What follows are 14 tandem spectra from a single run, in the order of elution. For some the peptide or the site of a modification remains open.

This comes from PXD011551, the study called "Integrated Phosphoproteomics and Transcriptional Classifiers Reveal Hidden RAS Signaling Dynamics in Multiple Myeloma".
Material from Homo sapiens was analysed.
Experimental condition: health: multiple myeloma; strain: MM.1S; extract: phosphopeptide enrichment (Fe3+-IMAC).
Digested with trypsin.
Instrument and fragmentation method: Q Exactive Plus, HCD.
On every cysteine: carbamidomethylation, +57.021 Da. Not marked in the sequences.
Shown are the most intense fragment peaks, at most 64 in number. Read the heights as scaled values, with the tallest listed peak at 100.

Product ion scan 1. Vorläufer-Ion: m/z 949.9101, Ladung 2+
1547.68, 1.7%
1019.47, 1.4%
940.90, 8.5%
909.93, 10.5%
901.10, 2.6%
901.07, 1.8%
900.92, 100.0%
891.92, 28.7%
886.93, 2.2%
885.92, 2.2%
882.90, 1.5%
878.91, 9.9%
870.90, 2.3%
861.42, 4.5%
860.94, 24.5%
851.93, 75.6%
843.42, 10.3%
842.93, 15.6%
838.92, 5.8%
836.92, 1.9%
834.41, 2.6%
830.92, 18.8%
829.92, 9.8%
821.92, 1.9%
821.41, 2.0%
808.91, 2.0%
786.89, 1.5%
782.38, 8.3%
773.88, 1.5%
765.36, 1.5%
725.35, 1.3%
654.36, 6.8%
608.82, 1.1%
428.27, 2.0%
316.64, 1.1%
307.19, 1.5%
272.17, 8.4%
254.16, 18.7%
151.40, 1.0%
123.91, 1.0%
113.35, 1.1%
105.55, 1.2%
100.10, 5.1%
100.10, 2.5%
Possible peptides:
#1 RPAEATSS[+79.9663]PTS[+79.9663]PERPR (prob. 60%)
#2 RPAEATS[+79.9663]SPTS[+79.9663]PERPR (prob. 15%)
#3 RPAEAT[+79.9663]SSPTS[+79.9663]PERPR (prob. 5%)
#4 RPAEATSS[+79.9663]PT[+79.9663]SPERPR (prob. 5%)
Peak identities for the leading candidate: 272.17 -> y2; 428.27 -> y3; 654.36 -> y5; 1019.47 -> y8; 254.16 -> b2; 1547.68 -> y14-H3PO4; 307.19 -> b3-H2O; 782.38 -> b8-H3PO4; 900.92 -> prec-H3PO4++; 940.90 -> prec-H2O++

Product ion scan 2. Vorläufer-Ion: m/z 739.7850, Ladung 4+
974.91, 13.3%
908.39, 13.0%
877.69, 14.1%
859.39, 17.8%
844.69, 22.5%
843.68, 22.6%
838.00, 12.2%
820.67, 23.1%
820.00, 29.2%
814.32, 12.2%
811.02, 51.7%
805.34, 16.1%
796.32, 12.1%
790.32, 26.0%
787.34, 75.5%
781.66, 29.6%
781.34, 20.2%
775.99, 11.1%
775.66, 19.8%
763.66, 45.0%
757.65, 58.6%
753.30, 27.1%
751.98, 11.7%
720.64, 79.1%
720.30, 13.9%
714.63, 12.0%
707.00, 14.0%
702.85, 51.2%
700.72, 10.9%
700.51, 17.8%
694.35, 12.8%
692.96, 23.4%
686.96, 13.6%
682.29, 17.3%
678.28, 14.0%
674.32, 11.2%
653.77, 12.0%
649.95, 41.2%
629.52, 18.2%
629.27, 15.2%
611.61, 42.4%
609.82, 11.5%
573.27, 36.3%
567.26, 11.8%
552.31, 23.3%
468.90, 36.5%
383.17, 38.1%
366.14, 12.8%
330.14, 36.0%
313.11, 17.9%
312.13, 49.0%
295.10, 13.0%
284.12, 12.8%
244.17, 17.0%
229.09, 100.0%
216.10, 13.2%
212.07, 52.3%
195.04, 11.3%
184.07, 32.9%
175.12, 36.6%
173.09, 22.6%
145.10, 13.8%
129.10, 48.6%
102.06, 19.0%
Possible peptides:
#1 NNTAAET[+79.9663]EDDES[+79.9663]DGEDRGGGTSGSLRR (prob. 85%)
Peak identities: 175.12 -> y1; 552.31 -> y11++; 609.82 -> y12++; 702.85 -> y14++; 468.90 -> y14+++; 908.39 -> y17++; 229.09 -> b2; 330.14 -> b3; 694.35 -> y14-NH3++; 859.39 -> y17-H3PO4++; 212.07 -> b2-NH3; 312.13 -> b3-H2O; 313.11 -> b3-NH3; 383.17 -> b4-H2O; 216.10 -> internal GGT; 102.06 -> imm(E)

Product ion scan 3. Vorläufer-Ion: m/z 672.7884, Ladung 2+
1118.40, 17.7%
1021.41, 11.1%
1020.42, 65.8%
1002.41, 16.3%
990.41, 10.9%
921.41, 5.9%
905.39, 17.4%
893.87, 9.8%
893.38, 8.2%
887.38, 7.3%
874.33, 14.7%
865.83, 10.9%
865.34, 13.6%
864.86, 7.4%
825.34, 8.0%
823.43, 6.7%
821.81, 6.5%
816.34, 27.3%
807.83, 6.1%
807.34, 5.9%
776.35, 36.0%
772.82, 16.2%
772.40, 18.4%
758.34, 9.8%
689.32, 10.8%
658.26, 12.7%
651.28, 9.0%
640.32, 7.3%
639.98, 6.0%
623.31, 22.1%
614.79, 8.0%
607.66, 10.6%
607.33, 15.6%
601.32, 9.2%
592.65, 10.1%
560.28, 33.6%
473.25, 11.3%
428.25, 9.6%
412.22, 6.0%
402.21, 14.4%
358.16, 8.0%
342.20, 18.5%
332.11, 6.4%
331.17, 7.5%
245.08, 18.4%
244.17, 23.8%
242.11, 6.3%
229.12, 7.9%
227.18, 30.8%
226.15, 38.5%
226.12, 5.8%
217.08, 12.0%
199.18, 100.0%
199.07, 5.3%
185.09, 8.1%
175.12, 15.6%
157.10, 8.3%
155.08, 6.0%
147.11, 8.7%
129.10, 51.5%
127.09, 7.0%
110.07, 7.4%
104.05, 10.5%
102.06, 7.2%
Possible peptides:
#1 LLDESESAASS[+79.9663]R (prob. 60%)
#2 LLDESESAAS[+79.9663]SR (prob. 35%)
Peak identities for the leading candidate: 175.12 -> y1; 658.26 -> y6; 874.33 -> y8; 1118.40 -> y10; 227.18 -> b2; 342.20 -> b3; 331.17 -> y3-H3PO4; 402.21 -> y4-H3PO4; 473.25 -> y5-H3PO4; 560.28 -> y6-H3PO4; 689.32 -> y7-H3PO4; 776.35 -> y8-H3PO4; 905.39 -> y9-H3PO4; 1020.42 -> y10-H3PO4; 199.18 -> a2; 199.07 -> internal ES-H2O; 217.08 -> internal ES; 229.12 -> internal LD; 245.08 -> internal DE; 332.11 -> internal DES; 358.16 -> internal LDE; 102.06 -> imm(E)

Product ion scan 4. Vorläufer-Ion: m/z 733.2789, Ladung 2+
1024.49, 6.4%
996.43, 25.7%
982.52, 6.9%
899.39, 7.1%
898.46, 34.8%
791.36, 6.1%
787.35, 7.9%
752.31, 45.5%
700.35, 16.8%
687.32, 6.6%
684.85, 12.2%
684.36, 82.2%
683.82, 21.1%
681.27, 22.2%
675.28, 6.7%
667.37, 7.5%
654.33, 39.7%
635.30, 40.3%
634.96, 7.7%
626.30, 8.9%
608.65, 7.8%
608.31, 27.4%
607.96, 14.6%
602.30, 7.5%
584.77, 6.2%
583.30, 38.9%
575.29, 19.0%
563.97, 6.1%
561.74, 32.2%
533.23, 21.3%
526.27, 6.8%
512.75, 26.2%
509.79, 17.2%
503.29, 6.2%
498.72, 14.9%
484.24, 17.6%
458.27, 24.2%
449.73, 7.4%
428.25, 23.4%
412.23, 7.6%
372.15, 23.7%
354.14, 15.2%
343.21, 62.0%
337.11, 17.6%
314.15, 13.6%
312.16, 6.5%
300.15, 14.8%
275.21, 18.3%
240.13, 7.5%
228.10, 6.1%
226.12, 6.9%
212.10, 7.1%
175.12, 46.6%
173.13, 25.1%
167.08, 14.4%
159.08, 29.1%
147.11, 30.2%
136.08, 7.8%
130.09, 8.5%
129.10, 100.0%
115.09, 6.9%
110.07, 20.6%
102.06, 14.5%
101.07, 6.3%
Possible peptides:
#1 TGSGS[+79.9663]PFAGNS[+79.9663]PAR (prob. 98%)
Peak identities: 175.12 -> y1; 343.21 -> y3; 681.27 -> y6; 752.31 -> y7; 899.39 -> y8; 996.43 -> y9; 498.72 -> y9++; 159.08 -> b2; 412.23 -> y4-H3PO4; 526.27 -> y5-H3PO4; 583.30 -> y6-H3PO4; 654.33 -> y7-H3PO4; 898.46 -> y9-H3PO4; 449.73 -> y9-H3PO4++; 533.23 -> y10-H3PO4++; 561.74 -> y11-H3PO4++; 228.10 -> b3-H2O; 372.15 -> b5-H3PO4; 687.32 -> b8-H3PO4

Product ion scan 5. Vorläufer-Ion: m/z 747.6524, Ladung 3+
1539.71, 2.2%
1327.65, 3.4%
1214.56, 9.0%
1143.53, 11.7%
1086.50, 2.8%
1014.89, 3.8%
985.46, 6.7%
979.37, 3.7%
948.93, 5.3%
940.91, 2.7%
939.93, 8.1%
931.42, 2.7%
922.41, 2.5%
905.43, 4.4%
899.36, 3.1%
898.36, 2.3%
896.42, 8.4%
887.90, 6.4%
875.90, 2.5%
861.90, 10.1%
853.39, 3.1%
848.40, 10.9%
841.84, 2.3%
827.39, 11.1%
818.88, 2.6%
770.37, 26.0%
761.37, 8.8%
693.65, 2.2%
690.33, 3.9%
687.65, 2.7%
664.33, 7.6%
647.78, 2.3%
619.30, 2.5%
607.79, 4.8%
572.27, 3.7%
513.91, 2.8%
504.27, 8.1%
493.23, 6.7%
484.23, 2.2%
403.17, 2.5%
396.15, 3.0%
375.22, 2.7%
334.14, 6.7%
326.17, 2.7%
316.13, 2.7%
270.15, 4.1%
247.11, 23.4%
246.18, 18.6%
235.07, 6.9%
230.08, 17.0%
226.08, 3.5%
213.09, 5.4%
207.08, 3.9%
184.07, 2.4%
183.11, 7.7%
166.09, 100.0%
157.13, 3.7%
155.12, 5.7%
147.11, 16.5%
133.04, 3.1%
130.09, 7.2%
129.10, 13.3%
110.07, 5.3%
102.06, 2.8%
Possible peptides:
#1 VM[+15.9949]SSS[+79.9663]NPDLAGTHSAADEEVK (prob. 85%)
#2 VM[+15.9949]SS[+79.9663]SNPDLAGTHSAADEEVK (prob. 15%)
Peak identities for the leading candidate: 147.11 -> y1; 246.18 -> y2; 375.22 -> y3; 504.27 -> y4; 619.30 -> y5; 690.33 -> y6; 761.37 -> y7; 848.40 -> y8; 985.46 -> y9; 493.23 -> y9++; 1086.50 -> y10; 1143.53 -> y11; 572.27 -> y11++; 1214.56 -> y12; 607.79 -> y12++; 1327.65 -> y13; 664.33 -> y13++; 770.37 -> y15++; 827.39 -> y16++; 247.11 -> b2; 334.14 -> b3; 129.10 -> y1-H2O; 130.09 -> y1-NH3; 484.23 -> y9-H2O++; 818.88 -> y16-NH3++; 861.90 -> y17-H3PO4++; 948.93 -> y19-H3PO4++; 183.11 -> b2-CH4SO; 270.15 -> b3-CH4SO; 316.13 -> b3-H2O; 403.17 -> b4-H2O; 207.08 -> internal M[+15.9949]S-CO; 213.09 -> internal PD; 235.07 -> internal M[+15.9949]S; 326.17 -> internal PDL; 102.06 -> imm(E); 110.07 -> imm(H)

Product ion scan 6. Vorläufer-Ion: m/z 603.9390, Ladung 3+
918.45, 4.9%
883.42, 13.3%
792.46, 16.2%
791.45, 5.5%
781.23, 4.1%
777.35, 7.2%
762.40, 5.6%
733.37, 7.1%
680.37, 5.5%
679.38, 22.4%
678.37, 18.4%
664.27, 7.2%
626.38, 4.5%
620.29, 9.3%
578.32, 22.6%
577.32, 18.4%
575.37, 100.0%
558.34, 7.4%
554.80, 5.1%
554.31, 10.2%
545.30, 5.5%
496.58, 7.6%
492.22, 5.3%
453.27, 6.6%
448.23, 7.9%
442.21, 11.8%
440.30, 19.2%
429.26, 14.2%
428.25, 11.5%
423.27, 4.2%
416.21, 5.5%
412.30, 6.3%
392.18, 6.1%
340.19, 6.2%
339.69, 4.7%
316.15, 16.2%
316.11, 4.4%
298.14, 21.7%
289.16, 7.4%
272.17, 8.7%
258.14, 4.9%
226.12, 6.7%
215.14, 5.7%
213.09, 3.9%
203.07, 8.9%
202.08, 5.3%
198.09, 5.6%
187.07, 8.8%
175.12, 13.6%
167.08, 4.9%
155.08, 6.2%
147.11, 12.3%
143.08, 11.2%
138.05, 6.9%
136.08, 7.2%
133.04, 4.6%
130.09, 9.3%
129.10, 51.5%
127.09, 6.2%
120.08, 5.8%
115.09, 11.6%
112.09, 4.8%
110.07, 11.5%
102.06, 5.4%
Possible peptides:
#1 AAM[+15.9949]YDIISS[+79.9663]PSKDSTK (prob. 85%)
Peak identities: 147.11 -> y1; 578.32 -> y5; 762.40 -> y7; 143.08 -> b2; 129.10 -> y1-H2O; 130.09 -> y1-NH3; 416.21 -> y8-H3PO4++; 918.45 -> y9-H3PO4; 226.12 -> b3-CH4SO; 115.09 -> a2; 136.08 -> imm(Y)

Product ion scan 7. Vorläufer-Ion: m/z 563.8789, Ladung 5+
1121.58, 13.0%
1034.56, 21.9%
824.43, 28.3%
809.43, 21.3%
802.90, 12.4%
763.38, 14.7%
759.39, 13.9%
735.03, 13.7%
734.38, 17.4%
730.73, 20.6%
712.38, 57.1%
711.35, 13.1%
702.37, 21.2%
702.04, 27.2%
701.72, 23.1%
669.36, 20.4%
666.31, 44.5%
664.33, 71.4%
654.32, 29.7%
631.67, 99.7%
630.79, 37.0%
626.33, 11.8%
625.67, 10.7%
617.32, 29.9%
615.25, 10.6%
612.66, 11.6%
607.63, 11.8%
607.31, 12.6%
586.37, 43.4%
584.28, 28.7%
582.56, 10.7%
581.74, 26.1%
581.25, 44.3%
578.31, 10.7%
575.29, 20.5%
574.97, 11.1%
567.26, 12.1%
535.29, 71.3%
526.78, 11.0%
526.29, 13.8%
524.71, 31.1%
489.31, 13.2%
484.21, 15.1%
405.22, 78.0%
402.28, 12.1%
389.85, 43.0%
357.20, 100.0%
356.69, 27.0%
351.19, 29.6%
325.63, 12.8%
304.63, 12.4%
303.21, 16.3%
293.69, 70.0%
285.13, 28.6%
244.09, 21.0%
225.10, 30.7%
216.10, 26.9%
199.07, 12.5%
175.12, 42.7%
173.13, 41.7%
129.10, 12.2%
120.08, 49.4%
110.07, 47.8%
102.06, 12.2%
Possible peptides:
#1 NEFHSPIGLTRPSPDERES[+79.9663]PSVKR (prob. 90%)
Peak identities: 175.12 -> y1; 303.21 -> y2; 402.28 -> y3; 489.31 -> y4; 586.37 -> y5; 293.69 -> y5++; 584.28 -> y9++; 389.85 -> y9+++; 607.63 -> y15+++; 664.33 -> y17+++; 734.38 -> y19+++; 763.38 -> y20+++; 244.09 -> b2; 615.25 -> b5; 535.29 -> y9-H3PO4++; 216.10 -> a2; 102.06 -> imm(E); 110.07 -> imm(H); 120.08 -> imm(F)

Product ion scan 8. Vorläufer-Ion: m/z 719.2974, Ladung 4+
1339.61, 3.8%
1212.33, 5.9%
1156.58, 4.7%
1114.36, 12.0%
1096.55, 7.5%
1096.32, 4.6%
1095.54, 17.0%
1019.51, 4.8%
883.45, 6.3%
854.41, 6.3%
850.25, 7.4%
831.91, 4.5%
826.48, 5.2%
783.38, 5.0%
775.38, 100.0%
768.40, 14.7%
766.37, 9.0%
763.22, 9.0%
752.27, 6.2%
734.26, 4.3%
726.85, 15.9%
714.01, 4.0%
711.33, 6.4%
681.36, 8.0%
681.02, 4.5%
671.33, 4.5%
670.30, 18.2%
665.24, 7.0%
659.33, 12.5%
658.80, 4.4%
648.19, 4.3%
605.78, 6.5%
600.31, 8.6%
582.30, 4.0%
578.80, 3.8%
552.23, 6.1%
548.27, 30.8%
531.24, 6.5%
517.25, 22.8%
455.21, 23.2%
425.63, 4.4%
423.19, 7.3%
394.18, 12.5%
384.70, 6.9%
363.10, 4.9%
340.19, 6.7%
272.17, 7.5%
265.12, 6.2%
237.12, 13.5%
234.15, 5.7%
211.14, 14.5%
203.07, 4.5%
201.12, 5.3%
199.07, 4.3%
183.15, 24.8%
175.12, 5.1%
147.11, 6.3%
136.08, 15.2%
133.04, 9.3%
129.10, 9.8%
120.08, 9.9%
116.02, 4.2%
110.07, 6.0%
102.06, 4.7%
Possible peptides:
#1 TYS[+79.9663]DTDSCSDIPLEDPDRPVHCSK (prob. 70%)
#2 TYSDT[+79.9663]DSCSDIPLEDPDRPVHCSK (prob. 20%)
Peak identities for the leading candidate: 147.11 -> y1; 234.15 -> y2; 394.18 -> y3; 531.24 -> y4; 883.45 -> y7; 1095.54 -> y9; 548.27 -> y9++; 605.78 -> y10++; 1339.61 -> y11; 670.30 -> y11++; 726.85 -> y12++; 775.38 -> y13++; 517.25 -> y13+++; 831.91 -> y14++; 265.12 -> b2; 648.19 -> b5; 763.22 -> b6; 850.25 -> b7; 1212.33 -> b10; 129.10 -> y1-H2O; 766.37 -> y13-H2O++; 665.24 -> b6-H3PO4; 752.27 -> b7-H3PO4; 1114.36 -> b10-H3PO4; 237.12 -> a2; 183.15 -> internal IP-CO; 203.07 -> internal DS; 211.14 -> internal IP; 340.19 -> internal PLE; 363.10 -> internal DSC; 455.21 -> internal PLED; 102.06 -> imm(E); 110.07 -> imm(H); 133.04 -> imm(C(cam)); 136.08 -> imm(Y)

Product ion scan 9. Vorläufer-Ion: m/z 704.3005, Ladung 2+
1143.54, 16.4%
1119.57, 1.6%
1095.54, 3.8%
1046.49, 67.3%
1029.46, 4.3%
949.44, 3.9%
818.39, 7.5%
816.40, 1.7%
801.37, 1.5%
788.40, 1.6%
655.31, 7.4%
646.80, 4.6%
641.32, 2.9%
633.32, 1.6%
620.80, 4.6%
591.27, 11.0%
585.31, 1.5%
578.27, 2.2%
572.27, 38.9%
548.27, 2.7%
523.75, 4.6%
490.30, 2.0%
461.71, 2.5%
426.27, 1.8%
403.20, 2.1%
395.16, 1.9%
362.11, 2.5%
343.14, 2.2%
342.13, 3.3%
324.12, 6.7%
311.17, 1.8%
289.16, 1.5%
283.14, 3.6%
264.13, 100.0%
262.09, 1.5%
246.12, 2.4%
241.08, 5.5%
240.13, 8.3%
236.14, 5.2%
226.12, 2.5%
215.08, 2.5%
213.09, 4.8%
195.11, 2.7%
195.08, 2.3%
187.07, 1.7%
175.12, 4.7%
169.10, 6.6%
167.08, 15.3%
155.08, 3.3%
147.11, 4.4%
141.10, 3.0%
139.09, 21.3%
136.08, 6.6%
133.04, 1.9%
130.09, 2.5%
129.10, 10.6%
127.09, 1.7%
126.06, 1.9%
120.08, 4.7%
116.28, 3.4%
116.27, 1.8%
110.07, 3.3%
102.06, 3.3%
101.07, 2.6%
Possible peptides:
#1 S[+79.9663]PPPMNLGMNNR (prob. 99%)
Peak identities: 175.12 -> y1; 289.16 -> y2; 403.20 -> y3; 591.27 -> y5; 818.39 -> y7; 1046.49 -> y9; 523.75 -> y9++; 1143.54 -> y10; 572.27 -> y10++; 620.80 -> y11++; 362.11 -> b3; 801.37 -> y7-NH3; 1029.46 -> y9-NH3; 167.08 -> b2-H3PO4; 264.13 -> b3-H3PO4; 655.31 -> prec-H3PO4++; 195.11 -> internal PP

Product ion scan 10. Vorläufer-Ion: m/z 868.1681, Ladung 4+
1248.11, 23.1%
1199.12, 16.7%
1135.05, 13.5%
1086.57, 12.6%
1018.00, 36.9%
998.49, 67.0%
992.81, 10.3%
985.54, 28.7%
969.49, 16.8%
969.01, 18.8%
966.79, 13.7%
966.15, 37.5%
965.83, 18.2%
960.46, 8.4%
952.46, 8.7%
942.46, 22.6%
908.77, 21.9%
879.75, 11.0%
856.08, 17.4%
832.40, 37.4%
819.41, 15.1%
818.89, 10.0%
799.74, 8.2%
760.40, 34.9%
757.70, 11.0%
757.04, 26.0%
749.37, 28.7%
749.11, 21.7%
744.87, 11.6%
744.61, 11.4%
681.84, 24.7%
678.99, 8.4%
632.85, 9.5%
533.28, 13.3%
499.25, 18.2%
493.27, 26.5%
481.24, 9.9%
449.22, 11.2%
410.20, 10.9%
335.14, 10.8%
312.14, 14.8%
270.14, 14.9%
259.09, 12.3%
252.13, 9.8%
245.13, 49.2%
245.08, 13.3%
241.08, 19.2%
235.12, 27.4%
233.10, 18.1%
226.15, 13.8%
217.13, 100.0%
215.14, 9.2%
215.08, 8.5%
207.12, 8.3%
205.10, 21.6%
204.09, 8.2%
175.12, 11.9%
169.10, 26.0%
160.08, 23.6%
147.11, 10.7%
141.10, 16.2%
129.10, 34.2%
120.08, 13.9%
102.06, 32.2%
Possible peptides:
#1 MTPFPATSAAPEPHPSTSTAQPVT[+79.9663]PKPTSQATR (prob. 90%)
Peak identities: 175.12 -> y1; 760.40 -> y7; 985.54 -> y9; 493.27 -> y9++; 681.84 -> y12++; 1018.00 -> y19++; 678.99 -> y19+++; 1135.05 -> y21++; 757.04 -> y21+++; 1248.11 -> y23++; 832.40 -> y23+++; 856.08 -> y24+++; 879.75 -> y25+++; 908.77 -> y26+++; 942.46 -> y27+++; 998.49 -> y29+++; 233.10 -> b2; 632.85 -> y12-H3PO4++; 960.46 -> y18-H2O++; 969.01 -> y19-H3PO4++; 1199.12 -> y23-H3PO4++; 215.08 -> b2-H2O; 312.14 -> b3-H2O; 205.10 -> a2; 141.10 -> internal PA-CO; 169.10 -> internal PA; 207.12 -> internal PH-CO; 217.13 -> internal PF-CO; 226.15 -> internal PK; 235.12 -> internal PH; 245.13 -> internal PF; 252.13 -> internal PAT-H2O; 270.14 -> internal PAT; 499.25 -> internal PATSAA; 102.06 -> imm(E); 120.08 -> imm(F)

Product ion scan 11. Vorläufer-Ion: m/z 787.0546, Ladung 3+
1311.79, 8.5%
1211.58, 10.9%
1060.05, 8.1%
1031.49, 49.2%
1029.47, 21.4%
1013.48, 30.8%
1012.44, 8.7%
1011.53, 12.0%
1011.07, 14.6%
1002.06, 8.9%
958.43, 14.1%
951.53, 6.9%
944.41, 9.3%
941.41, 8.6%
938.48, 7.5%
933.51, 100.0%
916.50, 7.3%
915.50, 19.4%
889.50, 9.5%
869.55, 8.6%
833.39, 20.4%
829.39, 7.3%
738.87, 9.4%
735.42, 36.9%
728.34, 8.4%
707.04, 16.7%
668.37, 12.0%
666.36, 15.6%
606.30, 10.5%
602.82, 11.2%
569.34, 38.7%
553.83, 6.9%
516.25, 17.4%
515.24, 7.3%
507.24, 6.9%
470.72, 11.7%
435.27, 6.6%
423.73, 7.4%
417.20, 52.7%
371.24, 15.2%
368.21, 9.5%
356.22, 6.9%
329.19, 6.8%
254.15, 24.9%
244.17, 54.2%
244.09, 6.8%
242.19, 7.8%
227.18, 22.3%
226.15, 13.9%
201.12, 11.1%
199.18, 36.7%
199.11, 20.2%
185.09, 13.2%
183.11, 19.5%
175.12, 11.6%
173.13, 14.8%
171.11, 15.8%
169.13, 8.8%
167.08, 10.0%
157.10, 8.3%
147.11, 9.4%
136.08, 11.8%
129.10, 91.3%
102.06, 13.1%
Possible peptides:
#1 LLEENETEAVTVPTPS[+79.9663]PTPVR (prob. 99%)
Peak identities: 175.12 -> y1; 371.24 -> y3; 569.34 -> y5; 833.39 -> y7; 417.20 -> y7++; 1031.49 -> y9; 516.25 -> y9++; 227.18 -> b2; 356.22 -> b3; 728.34 -> b6; 829.39 -> b7; 958.43 -> b8; 1029.47 -> b9; 735.42 -> y7-H3PO4; 368.21 -> y7-H3PO4++; 933.51 -> y9-H3PO4; 1013.48 -> y9-H2O; 507.24 -> y9-H2O++; 941.41 -> b8-NH3; 1012.44 -> b9-NH3; 1211.58 -> b11-H2O; 199.18 -> a2; 171.11 -> internal AV; 173.13 -> internal VT-CO; 183.11 -> internal VT-H2O; 199.11 -> internal PT; 201.12 -> internal VT; 244.09 -> internal EN; 102.06 -> imm(E)

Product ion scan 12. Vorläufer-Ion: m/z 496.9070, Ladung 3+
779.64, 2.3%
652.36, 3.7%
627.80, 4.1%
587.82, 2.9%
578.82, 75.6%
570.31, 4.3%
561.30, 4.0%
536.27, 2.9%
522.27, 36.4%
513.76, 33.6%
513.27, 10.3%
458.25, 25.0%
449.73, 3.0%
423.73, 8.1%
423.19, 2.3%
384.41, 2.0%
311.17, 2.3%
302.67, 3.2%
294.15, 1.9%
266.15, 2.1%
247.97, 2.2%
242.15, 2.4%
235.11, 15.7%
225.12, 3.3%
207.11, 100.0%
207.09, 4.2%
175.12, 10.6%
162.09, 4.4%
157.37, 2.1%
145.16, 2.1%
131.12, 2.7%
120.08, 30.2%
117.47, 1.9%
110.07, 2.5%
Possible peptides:
#1 SFLQS[+79.9663]LECLRR (prob. 99%)
Peak identities: 175.12 -> y1; 302.67 -> y4++; 423.73 -> y6++; 627.80 -> y9++; 235.11 -> b2; 522.27 -> y8-H3PO4++; 578.82 -> y9-H3PO4++; 207.11 -> a2; 242.15 -> internal LQ; 120.08 -> imm(F)

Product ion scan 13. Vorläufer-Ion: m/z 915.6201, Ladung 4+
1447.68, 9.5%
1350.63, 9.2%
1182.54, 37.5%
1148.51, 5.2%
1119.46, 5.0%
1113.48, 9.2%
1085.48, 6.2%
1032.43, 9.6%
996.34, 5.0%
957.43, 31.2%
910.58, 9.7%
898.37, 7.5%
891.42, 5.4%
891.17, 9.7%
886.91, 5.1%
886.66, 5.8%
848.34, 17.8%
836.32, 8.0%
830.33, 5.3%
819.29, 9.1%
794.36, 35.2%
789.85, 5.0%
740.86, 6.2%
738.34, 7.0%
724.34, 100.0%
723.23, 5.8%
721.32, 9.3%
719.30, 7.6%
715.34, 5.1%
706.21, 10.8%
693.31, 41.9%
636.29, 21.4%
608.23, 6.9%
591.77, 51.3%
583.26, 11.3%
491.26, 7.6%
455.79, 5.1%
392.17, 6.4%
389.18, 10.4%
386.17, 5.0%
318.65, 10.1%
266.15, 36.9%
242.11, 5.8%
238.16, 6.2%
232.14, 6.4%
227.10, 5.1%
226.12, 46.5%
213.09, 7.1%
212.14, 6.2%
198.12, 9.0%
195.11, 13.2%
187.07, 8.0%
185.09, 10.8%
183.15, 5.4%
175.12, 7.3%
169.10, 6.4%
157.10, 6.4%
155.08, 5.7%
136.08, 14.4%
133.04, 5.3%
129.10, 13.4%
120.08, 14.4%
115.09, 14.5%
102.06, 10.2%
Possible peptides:
#1 QAS[+79.9663]TGS[+79.9663]ELCSPSPGSGSFGEEPPAPQYTGPFCGR (prob. 15%)
#2 QAS[+79.9663]TGSELCSPS[+79.9663]PGSGSFGEEPPAPQYTGPFCGR (prob. 10%)
#3 QAS[+79.9663]TGSELCS[+79.9663]PSPGSGSFGEEPPAPQYTGPFCGR (prob. 10%)
#4 QASTGS[+79.9663]ELCSPS[+79.9663]PGSGSFGEEPPAPQYTGPFCGR (prob. 5%)
Peak identities for the leading candidate: 175.12 -> y1; 232.14 -> y2; 392.17 -> y3; 636.29 -> y5; 318.65 -> y5++; 693.31 -> y6; 794.36 -> y7; 957.43 -> y8; 1085.48 -> y9; 1182.54 -> y10; 591.77 -> y10++; 1350.63 -> y12; 1447.68 -> y13; 724.34 -> y13++; 583.26 -> y10-NH3++; 715.34 -> y13-H2O++; 836.32 -> b8-H3PO4; 155.08 -> internal PG; 157.10 -> internal SP-CO; 169.10 -> internal PA; 185.09 -> internal SP; 187.07 -> internal GE; 195.11 -> internal PP; 198.12 -> internal PQ-CO; 226.12 -> internal PQ; 227.10 -> internal EP; 242.11 -> internal SPG; 266.15 -> internal PPA; 386.17 -> internal PGSGS; 389.18 -> internal PQY; 491.26 -> internal PPAPQ; 102.06 -> imm(E); 120.08 -> imm(F); 133.04 -> imm(C(cam)); 136.08 -> imm(Y)

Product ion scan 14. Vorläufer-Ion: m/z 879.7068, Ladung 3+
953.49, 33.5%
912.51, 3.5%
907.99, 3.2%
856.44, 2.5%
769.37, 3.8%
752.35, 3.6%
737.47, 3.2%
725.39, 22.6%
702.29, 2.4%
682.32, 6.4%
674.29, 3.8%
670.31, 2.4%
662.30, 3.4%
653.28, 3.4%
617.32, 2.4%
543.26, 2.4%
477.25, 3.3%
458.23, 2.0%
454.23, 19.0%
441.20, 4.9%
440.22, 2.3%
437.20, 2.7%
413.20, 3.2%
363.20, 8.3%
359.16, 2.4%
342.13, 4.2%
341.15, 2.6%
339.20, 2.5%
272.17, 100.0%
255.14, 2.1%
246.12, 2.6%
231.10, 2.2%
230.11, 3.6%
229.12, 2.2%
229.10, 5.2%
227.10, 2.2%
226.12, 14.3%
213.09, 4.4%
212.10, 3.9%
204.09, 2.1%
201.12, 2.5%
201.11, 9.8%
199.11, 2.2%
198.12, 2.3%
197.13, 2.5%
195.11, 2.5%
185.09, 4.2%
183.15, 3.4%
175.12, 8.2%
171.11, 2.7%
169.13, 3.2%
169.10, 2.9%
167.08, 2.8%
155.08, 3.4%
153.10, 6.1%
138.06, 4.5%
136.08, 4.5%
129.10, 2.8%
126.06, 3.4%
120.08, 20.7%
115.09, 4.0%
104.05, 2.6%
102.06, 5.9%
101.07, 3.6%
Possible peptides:
#1 QTEVET[+79.9663]VMSEVS[+79.9663]GFPMPQLDPR (prob. 55%)
#2 QTEVETVMS[+79.9663]EVS[+79.9663]GFPMPQLDPR (prob. 20%)
#3 QTEVET[+79.9663]VMS[+79.9663]EVSGFPMPQLDPR (prob. 15%)
Peak identities for the leading candidate: 175.12 -> y1; 272.17 -> y2; 725.39 -> y6; 363.20 -> y6++; 953.49 -> y8; 477.25 -> y8++; 230.11 -> b2; 359.16 -> b3; 458.23 -> b4; 255.14 -> y2-NH3; 212.10 -> b2-H2O; 213.09 -> b2-NH3; 341.15 -> b3-H2O; 342.13 -> b3-NH3; 440.22 -> b4-H2O; 441.20 -> b4-NH3; 670.31 -> b6-H3PO4; 769.37 -> b7-H3PO4; 101.07 -> a1; 198.12 -> internal PQ-CO; 201.11 -> internal PM-CO; 201.12 -> internal EV-CO; 226.12 -> internal PQ; 229.10 -> internal PM; 229.12 -> internal EV; 231.10 -> internal TE; 339.20 -> internal PQL; 454.23 -> internal PQLD; 682.32 -> internal PMPQLD; 102.06 -> imm(E); 104.05 -> imm(M); 120.08 -> imm(F)